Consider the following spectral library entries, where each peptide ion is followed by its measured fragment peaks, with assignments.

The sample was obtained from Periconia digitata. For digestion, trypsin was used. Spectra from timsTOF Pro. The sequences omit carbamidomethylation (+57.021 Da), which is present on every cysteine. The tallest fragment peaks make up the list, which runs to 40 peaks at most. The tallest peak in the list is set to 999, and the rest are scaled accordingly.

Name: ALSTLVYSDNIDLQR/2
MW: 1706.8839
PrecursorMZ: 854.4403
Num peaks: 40
355.193 110 b4-H2O
373.203 111 b4
397.287 40
440.285 62
454.259 46
458.294 96 a5
468.278 151 b5-H2O
486.286 145 b5
531.285 102 y4
536.231 37
557.359 37
567.337 41
585.355 206 b6
644.366 31 y5
711.347 39
718.860 41 y12++
730.415 51 b7-H2O
748.426 75 b7
758.413 76 y6
788.892 48
800.886 51
873.441 197 y7
960.471 596 y8
1013.581 31
1123.534 999 y9
1222.601 466 y10
1335.690 38 y11
1436.735 32 y12
1523.768 71 y13
1538.820 252
1561.752 33
1573.746 42
1618.777 90
1644.794 131
1662.819 198
1669.889 48
1671.865 137
1689.822 195
1706.840 556
1708.855 632
Match probability: 99%

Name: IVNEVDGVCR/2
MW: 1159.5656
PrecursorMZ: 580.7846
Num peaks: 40
327.203 37 b3
343.159 21 internal VNE
426.210 55
428.227 22
434.215 20 y3
442.228 20 internal VNEV
448.235 57
457.231 44
491.235 112 y4
539.272 26
555.255 148
588.277 28
606.261 486 y5
624.342 50
684.251 31
699.367 23
705.330 319 y6
715.371 38
718.311 224
718.403 19
780.388 29
798.405 37
809.393 22 b8-NH3
816.363 21 y7-H2O
829.348 39
834.373 283 y7
844.356 25
846.371 161
895.461 132
911.474 70
930.394 40
943.424 59
948.414 999 y8
950.426 19
959.439 114
1047.481 177 y9
1053.600 43
1058.437 19
1143.528 98
1160.567 250 p
Match probability: 99%

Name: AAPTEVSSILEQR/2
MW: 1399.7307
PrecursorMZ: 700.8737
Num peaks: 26
310.136 18 internal PTE-H2O
328.146 26 internal PTE
399.203 17
427.214 28 internal PTEV
432.215 28 y3
452.214 17 b5-H2O
470.223 28 b5
514.244 17 internal PTEVS
545.301 51 y4
569.289 34 b6
658.380 45 y5
745.415 90 y6
814.439 11 y7-H2O
832.447 243 y7
838.427 11 b9-H2O
931.517 132 y8
1060.558 92 y9
1161.608 65 y10
1171.596 13
1240.645 101 y11-H2O
1241.633 25 y11-NH3
1258.664 999 y11
1311.636 30
1329.696 72 y12
1382.715 57
1400.723 62 p
Match probability: 99%